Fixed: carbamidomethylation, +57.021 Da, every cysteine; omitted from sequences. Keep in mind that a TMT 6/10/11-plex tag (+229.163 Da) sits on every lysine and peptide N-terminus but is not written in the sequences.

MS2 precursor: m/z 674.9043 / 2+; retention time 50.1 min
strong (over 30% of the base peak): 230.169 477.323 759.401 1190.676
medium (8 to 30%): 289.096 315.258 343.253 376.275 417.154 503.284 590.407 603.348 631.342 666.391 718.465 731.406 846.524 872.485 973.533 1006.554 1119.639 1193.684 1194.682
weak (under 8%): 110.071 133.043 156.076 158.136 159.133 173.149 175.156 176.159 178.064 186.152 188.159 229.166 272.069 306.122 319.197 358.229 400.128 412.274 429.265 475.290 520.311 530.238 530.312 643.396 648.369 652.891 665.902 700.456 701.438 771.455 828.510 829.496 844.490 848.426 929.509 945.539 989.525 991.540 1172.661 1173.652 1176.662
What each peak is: {"y1": 376.275, "y2": 477.323, "y3": 590.407, "y4": 718.465, "y5": 846.524, "y6": 1006.554, "b1": 343.253, "b2": 503.284, "b3": 631.342, "b4": 759.401, "b5": 872.485, "b6": 973.533, "y4-H2O": 700.456, "y4-NH3": 701.438, "y5-H2O": 828.510, "y5-NH3": 829.496, "y6-NH3": 989.525, "a1": 315.258, "a2": 475.290, "a3": 603.348, "a4": 731.406, "a5": 844.490, "a6": 945.539, "precursor-H2O²⁺": 665.902, "precursor-NH3²⁺": 666.391, "internal-CQ": 289.096, "internal-CQQ": 417.154, "internal-CQQI": 530.238, "immonium C(cam)": 133.043, "intact tag": 230.169}
Leading candidate: ICQQITK
Certainty: 0.99
Molecular formula: C53[13C]8H107N13[15N]2O16S; Calculated monoisotopic mass: 1347.7950 Da; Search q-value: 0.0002; From protein: Drosophila dodeca-satellite protein 1 (Dp1, Q9U982); Residues: 121-127; Observed mass: 1347.794 Da

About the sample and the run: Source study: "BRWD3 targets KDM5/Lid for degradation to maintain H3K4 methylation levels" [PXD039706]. The sample derives from Drosophila melanogaster. Conditions of this sample: material: embryos; time: 18-24 h after egg laying; extract: anti-HA immunoprecipitation; mixed conditions: BRWD3-HA IP and Oregon-R control IP, 3 replicates each. Protease used: trypsin. The instrument was Orbitrap Fusion, and the fragmentation method was HCD.